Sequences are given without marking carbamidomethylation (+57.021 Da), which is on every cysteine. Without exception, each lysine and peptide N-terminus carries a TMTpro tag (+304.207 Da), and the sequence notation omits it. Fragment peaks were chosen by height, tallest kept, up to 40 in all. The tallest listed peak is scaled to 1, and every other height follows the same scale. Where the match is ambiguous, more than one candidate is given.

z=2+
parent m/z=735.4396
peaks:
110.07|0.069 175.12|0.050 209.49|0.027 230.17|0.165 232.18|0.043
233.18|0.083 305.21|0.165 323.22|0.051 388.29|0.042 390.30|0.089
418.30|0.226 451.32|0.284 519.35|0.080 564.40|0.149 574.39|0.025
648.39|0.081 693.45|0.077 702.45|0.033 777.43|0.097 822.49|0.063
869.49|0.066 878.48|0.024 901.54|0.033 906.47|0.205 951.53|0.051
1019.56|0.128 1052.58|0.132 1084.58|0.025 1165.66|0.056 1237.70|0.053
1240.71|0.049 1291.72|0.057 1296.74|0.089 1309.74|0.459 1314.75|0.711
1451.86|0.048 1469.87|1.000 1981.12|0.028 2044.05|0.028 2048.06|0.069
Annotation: 451.32 (y1+), 564.40 (y2+), 693.45 (y3+), 822.49 (y4+), 951.53 (y5+), 1052.58 (y6+), 418.30 (b1+), 519.35 (b2+), 648.39 (b3+), 777.43 (b4+), 906.47 (b5+), 1019.56 (b6+), 390.30 (a1+), 878.48 (a5+), 1469.87 (precursor+), 305.21 (whole tag)
Peptide: LTEEELK
Confidence: weak
Not ruled out: LTEEEIK [very weak]
I/L variants: identical fragment masses.
Measured neutral mass: 1468.865 Da

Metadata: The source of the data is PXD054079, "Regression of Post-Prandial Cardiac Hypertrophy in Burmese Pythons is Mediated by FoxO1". The material is from Python bivittatus. The sample: material: heart ventricle tissue; mixed: pooled feeding timepoints (TMT multiplex). The digest was prepared with trypsin. MS/MS acquired on Q Exactive HF-X. The software merged each recognised isotope cluster into one peak at charge 1.